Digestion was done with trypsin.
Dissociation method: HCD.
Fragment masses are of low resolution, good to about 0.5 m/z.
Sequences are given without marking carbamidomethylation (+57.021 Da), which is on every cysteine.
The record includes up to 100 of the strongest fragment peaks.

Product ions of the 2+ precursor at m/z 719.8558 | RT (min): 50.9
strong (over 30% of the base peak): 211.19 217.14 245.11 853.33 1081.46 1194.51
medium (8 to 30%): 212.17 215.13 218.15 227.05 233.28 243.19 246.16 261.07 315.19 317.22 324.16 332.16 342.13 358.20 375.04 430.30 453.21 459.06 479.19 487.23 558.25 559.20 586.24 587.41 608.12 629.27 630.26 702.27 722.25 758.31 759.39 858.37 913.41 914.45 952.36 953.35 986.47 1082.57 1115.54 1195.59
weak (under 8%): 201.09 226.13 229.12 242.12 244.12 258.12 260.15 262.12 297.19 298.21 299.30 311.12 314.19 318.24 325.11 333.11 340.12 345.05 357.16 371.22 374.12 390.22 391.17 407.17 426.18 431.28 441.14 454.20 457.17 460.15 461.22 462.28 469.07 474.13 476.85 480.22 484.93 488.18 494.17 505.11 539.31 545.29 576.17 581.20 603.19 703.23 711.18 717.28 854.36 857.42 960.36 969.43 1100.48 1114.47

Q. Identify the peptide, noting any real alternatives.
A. PFLEVMNEFNAK
P(correct): 99%

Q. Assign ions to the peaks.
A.
201.09 y2-NH3
217.14 a2
218.15 y2
227.05 b2-H2O
245.11 b2
314.19 y3-H2O
315.19 y3-NH3
332.16 y3
340.12 b3-H2O
358.20 b3
461.22 y4-H2O
462.28 y4-NH3
479.19 y4
480.22 y4 isotope
487.23 b4
488.18 b4 isotope
558.25 a5
586.24 b5
717.28 b6
722.25 y6
853.33 y7
854.36 y7 isotope
952.36 y8
953.35 y8 isotope
960.36 b8
1081.46 y9
1082.57 y9 isotope
1194.51 y10
1195.59 y10 isotope

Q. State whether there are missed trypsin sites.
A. It has none.

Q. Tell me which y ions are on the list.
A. y2, y3, y4, y6, y7, y8, y9 and y10.

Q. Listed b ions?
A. b2, b3, b4, b5, b6 and b8.